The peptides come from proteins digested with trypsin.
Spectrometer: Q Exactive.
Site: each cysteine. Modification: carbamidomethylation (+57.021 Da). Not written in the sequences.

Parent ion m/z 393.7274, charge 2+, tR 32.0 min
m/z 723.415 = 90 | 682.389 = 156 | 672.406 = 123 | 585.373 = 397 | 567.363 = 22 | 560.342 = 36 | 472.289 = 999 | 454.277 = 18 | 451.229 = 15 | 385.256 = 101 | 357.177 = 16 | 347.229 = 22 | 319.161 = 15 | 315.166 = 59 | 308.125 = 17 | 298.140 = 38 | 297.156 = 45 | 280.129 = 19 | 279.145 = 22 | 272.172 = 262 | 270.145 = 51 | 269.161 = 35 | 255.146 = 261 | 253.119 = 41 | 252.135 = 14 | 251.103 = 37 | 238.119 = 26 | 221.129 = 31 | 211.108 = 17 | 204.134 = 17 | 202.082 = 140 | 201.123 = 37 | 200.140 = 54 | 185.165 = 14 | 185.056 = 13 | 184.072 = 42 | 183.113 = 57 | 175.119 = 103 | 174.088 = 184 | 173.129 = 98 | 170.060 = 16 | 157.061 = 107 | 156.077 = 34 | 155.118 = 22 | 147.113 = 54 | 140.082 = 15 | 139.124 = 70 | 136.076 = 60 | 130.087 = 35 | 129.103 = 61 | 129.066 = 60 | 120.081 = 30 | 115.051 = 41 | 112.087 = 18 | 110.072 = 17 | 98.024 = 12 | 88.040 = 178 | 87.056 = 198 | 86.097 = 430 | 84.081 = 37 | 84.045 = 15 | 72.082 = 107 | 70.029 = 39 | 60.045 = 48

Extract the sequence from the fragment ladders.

Charge 2+ and m/z 393.7274 put the neutral mass of the precursor at 785.440 Da.

y-ion series, C-terminus onward, starting at 19.018 (water plus a proton):
y1 175.119: +156.101 = R
y2 272.172: +97.053 = P
y3 385.256: +113.084 = L/I
y4 472.289: +87.033 = S
y5 585.373: +113.084 = L/I
y6 672.406: +87.033 = S
From the last y ion to the whole peptide (MH+): 114.04 = N

b series from the N-terminal end, starting value H+ (1.007):
b2 202.082: +201.075 = tentatively N + S, order unknown
b3 315.166: +113.084 = L/I

We match the spectrum to NSLSIPR, calculated mass 785.440 Da. Note that the steps do not separate L from I.

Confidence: 99%
Ion assignments: 175.119: y1 | 272.172: y2 | 385.256: y3 | 472.289: y4 | 585.373: y5 | 672.406: y6 | 202.082: b2 | 315.166: b3 | 255.146: y2-NH3 | 454.277: y4-H2O | 567.363: y5-H2O | 184.072: b2-H2O | 185.056: b2-NH3 | 297.156: b3-H2O | 298.140: b3-NH3 | 87.056: a1 | 174.088: a2 | 173.129: int(SL-CO) | 183.113: int(SL-H2O) | 201.123: int(SL) | 60.045: imm S | 86.097: imm L/I | 112.087: imm R-NH3